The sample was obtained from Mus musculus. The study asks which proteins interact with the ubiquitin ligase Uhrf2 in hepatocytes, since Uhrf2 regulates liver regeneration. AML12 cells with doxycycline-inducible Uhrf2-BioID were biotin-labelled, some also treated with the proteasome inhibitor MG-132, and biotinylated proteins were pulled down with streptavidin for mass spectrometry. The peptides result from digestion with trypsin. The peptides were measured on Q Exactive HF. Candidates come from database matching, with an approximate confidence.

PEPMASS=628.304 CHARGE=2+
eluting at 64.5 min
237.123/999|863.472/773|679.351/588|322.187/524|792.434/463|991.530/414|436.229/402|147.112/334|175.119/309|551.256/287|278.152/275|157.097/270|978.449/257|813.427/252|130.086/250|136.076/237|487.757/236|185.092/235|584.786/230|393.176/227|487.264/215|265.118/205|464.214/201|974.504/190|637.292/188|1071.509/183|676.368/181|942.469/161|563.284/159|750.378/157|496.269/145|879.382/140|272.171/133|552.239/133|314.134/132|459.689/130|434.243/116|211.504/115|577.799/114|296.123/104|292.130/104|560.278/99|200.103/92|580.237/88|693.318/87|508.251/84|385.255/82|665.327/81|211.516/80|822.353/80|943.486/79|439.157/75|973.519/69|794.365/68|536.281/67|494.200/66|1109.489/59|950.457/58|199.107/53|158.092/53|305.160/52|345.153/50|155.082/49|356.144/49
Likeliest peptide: SPEEHLEGVMK - 99%
Modifications: none
Formula: C53H86N14O19S
Calculated monoisotopic mass: 1254.5914 Da
Bonds covered: 10 of 10
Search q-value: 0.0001
Protein: Tyrosine-protein kinase BAZ1B (Baz1b, Q9Z277)
Species: Mus musculus
Observed mass: 1254.593 Da
Peak assignments: {"147.112": "y1 +K", "278.152": "y2 +M", "434.243": "y4 +GV", "563.284": "y5 +E", "676.368": "y6 +L", "813.427": "y7 +H", "942.469": "y8 +E", "1071.509": "y9 +E", "584.786": "y10++ +P", "185.092": "b2 +SP", "314.134": "b3 +E", "580.237": "b5 +EH", "693.318": "b6 +L", "822.353": "b7 +E", "879.382": "b8 +G", "978.449": "b9 +V", "1109.489": "b10 +M", "130.086": "y1-NH3", "296.123": "b3-H2O", "157.097": "a2", "552.239": "a5", "665.327": "a6", "794.365": "a7", "950.457": "a9", "356.144": "internal PEE"}
Apparently also in the isolation window: TYQAIKDFNR [z=2] - y1 175.119, b2 265.118, b3 393.176, y3 436.229, b4 464.214, y4 551.256, y5 679.351, y6 792.434, y7 863.472, y8 991.530